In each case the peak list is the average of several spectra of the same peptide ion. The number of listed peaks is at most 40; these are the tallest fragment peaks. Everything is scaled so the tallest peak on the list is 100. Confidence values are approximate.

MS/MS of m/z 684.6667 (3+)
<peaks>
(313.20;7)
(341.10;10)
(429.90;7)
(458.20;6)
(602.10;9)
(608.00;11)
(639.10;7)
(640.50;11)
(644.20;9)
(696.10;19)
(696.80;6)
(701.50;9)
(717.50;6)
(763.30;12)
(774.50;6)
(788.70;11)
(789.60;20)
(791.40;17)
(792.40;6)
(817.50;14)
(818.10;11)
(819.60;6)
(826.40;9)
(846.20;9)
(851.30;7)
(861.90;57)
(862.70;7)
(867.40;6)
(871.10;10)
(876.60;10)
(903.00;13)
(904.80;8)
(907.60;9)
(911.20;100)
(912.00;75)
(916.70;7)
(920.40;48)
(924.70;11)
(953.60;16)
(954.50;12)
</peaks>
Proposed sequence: NVVAM[Oxidation]AVGFADGLEWGGNTK (90%)
Modifications: oxidation on M5
Interpreted peaks: 313.20 is b3; 458.20 is y5-H2O; 602.10 is b6; 696.10 is b14^2+; 701.50 is b7; 791.40 is y7; 792.40 is y7 isotope; 817.50 is b16^2+; 846.20 is b17^2+; 861.90 is y17-NH3^2+ or y17-H2O^2+; 903.00 is b18^2+; 911.20 is y18-H2O^2+; 920.40 is y18^2+; 953.60 is b19^2+

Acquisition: Material from Schizosaccharomyces pombe was analysed. Method used for fragmentation: CID. Low-resolution MS/MS; allow 0.5 m/z on fragment masses.